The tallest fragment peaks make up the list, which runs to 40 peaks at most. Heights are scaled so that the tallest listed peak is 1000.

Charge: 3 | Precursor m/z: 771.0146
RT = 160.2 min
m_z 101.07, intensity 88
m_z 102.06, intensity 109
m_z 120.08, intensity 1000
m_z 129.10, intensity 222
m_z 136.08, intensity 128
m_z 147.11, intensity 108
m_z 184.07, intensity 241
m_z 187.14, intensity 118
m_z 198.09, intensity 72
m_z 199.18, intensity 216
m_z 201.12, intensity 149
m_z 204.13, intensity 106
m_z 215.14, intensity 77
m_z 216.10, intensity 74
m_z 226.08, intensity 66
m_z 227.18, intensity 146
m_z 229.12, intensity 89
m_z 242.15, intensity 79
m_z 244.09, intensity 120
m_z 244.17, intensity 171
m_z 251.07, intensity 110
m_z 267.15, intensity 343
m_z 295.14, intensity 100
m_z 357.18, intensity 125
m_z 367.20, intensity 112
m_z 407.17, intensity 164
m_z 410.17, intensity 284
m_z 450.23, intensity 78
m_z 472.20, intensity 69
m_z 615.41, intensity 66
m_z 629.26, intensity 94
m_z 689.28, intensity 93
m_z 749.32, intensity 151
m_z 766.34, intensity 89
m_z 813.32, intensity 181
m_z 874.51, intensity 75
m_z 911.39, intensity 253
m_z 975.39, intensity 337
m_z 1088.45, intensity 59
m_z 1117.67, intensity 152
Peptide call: FFDLQDLENTIGSW(+15.99)DM(+15.99)YGK
Reliability: 70%
Observed mass: 2310.022 Da
Fragment annotation: [(120.08, "imm. F"), (267.15, "a2"), (975.39, "y8"), (410.17, "b3"), (911.39, "y8-CH4SO"), (129.10, "y1-H2O"), (813.32, "y6-H2O"), (407.17, "y6-H2O^2"), (749.32, "b6-NH3"), (201.12, "internal-DL-CO"), (136.08, "imm. Y"), (357.18, "internal-DLQ"), (244.09, "internal-QD"), (187.14, "internal-TI-CO"), (367.20, "y3"), (102.06, "imm. E"), (147.11, "y1"), (204.13, "y2"), (295.14, "b2"), (629.26, "y5"), (229.12, "internal-DL"), (766.34, "b6"), (101.07, "imm. Q"), (242.15, "internal-LQ"), (450.23, "y4-CH4SO"), (215.14, "internal-TI"), (216.10, "internal-NT"), (198.09, "internal-NT-H2O"), (472.20, "internal-DLQD")]

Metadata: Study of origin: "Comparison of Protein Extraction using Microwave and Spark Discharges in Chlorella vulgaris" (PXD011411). The sample derives from Chlorella vulgaris. Experimental condition: material: whole cells; treatment: spark discharge; extract: pellet; time: directly processed. The proteins were cleaved with trypsin. Fragmentation by HCD; spectra measured on Q Exactive.